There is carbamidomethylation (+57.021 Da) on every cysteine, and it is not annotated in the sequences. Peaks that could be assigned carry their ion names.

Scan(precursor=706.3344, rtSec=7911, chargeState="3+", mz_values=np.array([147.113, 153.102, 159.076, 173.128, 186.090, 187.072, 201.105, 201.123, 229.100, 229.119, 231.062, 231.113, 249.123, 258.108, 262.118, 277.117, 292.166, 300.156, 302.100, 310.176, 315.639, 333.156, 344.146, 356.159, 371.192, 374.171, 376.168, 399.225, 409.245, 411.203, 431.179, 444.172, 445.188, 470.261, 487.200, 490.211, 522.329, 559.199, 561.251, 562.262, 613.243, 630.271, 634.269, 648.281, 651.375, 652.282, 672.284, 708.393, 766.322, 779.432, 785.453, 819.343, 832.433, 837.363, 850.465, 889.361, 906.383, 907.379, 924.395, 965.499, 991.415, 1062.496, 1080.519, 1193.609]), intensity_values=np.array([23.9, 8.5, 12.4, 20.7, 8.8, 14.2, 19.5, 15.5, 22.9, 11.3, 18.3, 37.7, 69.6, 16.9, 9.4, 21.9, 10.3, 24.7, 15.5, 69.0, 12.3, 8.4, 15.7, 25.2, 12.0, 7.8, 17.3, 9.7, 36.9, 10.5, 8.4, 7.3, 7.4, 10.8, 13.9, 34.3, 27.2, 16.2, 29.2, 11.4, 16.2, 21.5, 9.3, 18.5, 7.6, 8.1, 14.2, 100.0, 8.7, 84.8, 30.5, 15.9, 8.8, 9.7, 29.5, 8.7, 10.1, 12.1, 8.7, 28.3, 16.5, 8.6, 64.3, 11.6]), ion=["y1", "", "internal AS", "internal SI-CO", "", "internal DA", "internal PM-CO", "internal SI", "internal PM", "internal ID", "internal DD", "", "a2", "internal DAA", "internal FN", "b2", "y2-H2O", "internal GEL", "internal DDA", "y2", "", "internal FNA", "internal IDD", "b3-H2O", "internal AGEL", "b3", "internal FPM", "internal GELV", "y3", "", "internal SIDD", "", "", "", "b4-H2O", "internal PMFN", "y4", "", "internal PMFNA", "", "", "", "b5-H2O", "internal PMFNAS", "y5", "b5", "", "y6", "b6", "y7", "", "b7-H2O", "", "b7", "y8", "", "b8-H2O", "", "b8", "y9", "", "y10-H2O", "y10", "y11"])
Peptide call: EFPMFNASIDDAAGELVYK
ID confidence: low, 50%
Alternatives: EFPMFNASIDDAAGEIVYK, low, 50%
Neutral mass: 2115.981 Da

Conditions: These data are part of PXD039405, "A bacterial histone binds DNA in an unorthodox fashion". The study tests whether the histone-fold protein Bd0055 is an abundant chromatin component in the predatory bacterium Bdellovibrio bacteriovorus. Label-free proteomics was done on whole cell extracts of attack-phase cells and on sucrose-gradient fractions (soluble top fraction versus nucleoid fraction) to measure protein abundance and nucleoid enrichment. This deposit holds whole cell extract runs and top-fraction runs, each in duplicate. The sample: organism: Bdellovibrio bacteriovorus; material: cells; extract: whole cell extract; method: Q Exactive, HCD, 120 min gradient. Proteins were proteolysed with trypsin. Acquired with HCD fragmentation.